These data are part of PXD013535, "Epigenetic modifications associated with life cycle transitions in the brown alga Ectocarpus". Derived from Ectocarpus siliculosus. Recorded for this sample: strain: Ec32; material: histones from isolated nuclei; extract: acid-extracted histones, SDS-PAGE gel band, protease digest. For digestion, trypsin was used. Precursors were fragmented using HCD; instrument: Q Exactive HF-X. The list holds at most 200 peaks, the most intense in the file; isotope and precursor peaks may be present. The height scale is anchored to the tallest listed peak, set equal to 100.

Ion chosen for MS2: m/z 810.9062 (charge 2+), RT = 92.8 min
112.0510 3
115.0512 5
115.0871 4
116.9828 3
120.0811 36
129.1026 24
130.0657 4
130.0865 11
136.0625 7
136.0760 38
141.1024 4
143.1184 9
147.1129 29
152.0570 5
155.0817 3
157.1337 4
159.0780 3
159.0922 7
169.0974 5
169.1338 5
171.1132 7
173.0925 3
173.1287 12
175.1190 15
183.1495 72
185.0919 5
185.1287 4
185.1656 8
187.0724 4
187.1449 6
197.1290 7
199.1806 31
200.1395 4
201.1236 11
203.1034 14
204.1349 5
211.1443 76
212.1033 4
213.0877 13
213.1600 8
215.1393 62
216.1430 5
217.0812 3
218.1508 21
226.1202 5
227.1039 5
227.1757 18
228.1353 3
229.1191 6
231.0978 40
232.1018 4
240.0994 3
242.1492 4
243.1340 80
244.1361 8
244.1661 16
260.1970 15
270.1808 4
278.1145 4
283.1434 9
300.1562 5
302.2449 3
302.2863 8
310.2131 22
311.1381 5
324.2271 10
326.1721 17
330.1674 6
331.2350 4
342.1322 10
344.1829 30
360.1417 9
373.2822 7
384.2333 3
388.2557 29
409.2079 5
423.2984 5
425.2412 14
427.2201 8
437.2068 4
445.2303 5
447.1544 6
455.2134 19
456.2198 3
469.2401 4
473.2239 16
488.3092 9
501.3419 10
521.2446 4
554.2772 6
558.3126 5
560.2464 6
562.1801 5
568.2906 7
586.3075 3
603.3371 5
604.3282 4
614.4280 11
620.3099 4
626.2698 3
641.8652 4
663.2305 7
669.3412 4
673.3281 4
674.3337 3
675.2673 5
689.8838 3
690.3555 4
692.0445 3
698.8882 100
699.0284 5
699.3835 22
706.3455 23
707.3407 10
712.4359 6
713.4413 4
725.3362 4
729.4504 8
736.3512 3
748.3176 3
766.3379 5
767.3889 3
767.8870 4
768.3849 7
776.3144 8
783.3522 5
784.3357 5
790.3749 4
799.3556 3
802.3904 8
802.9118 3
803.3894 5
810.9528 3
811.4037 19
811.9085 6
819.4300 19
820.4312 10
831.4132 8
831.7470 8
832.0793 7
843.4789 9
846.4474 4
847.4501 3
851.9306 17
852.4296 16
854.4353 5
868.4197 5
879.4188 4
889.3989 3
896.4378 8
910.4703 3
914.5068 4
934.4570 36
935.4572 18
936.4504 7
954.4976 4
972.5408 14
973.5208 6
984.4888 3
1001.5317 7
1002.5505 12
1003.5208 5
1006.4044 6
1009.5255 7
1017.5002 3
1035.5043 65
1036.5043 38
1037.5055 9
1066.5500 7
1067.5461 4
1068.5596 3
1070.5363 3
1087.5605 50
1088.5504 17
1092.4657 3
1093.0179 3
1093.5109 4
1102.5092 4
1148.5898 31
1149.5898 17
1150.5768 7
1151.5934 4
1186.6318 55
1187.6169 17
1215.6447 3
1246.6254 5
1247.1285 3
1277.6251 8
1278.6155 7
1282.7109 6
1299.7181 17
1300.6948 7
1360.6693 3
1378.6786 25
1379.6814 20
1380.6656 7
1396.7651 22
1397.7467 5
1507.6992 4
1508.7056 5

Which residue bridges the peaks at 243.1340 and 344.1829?
Gap of 101.0489 observed, consistent with residue mass 101.0477 for threonine (T).

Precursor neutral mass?
(m/z − 1.00728) × 2 = 1619.798 Da.

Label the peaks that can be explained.
m/z 129.1026: y1-H2O
m/z 130.0865: y1-NH3
m/z 147.1129: y1
m/z 215.1393: a2
m/z 216.1430: a2 iso1
m/z 243.1340: b2
m/z 244.1361: b2 iso1
m/z 260.1970: y2
m/z 326.1721: b3-H2O
m/z 330.1674: LTD internal
m/z 342.1322: ETE-H2O internal
m/z 344.1829: b3
m/z 360.1417: ETE internal
m/z 373.2822: y3
m/z 445.2303: a4
m/z 447.1544: DICD internal
m/z 455.2134: b4-H2O
m/z 456.2198: b4-H2O iso1
m/z 473.2239: b4
m/z 488.3092: y4
m/z 558.3126: a5
m/z 586.3075: b5
m/z 603.3371: y5
m/z 669.3412: b6-H2O
m/z 706.3455: y6
m/z 802.3904: b7
m/z 803.3894: b7 iso1
m/z 819.4300: y7
m/z 820.4312: y7 iso1
m/z 934.4570: y8
m/z 935.4572: y8 iso1
m/z 1017.5002: y9-H2O
m/z 1035.5043: y9
m/z 1036.5043: y9 iso1
m/z 1037.5055: y9 iso2
m/z 1148.5898: y10
m/z 1149.5898: y10 iso1
m/z 1277.6251: y11
m/z 1360.6693: y12-H2O
m/z 1378.6786: y12
m/z 1379.6814: y12 iso1

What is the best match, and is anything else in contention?
IETELTDICDDILK (99%)

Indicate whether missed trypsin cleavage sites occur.
None present.

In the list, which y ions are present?
y1, y2, y3, y4, y5, y6, y7, y8, y9, y10, y11 and y12.

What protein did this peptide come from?
14-3-3-like protein (1433:1, D7FN58), residues 86 to 99.

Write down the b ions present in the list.
b2, b3, b4, b5 and b7.